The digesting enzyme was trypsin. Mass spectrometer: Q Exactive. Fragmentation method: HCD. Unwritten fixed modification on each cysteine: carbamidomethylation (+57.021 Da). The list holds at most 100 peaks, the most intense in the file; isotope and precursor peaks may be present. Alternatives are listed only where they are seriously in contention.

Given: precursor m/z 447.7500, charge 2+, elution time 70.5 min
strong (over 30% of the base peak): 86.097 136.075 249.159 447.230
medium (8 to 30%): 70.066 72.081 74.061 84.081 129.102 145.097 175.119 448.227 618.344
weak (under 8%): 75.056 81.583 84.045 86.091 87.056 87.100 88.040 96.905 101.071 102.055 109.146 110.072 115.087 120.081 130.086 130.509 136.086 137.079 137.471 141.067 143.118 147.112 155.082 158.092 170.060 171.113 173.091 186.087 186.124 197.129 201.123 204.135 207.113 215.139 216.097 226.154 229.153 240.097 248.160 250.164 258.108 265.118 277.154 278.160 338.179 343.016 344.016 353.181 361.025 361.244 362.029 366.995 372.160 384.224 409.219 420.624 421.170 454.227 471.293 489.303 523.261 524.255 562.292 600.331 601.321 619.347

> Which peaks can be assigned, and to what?
m/z 74.061: T immonium
m/z 84.045: E-H2O immonium
m/z 84.081: K-NH3 immonium
m/z 86.097: L/I immonium
m/z 87.100: L/I immonium iso1
m/z 101.071: Q immonium
m/z 102.055: E immonium
m/z 129.102: y1-H2O
m/z 130.086: y1-NH3
m/z 136.075: Y immonium
m/z 137.079: Y immonium iso1
m/z 147.112: y1
m/z 197.129: LT-H2O internal
m/z 215.139: LT internal
m/z 240.097: EQ-H2O internal
m/z 248.160: y2
m/z 249.159: a2
m/z 250.164: a2 iso1
m/z 258.108: EQ internal
m/z 277.154: b2
m/z 278.160: b2 iso1
m/z 361.244: y3
m/z 421.170: YEQ internal
m/z 471.293: y4-H2O
m/z 489.303: y4
m/z 600.331: y5-H2O
m/z 601.321: y5-NH3
m/z 618.344: y5
m/z 619.347: y5 iso1

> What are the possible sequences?
LYEQLTK (confidence 98%)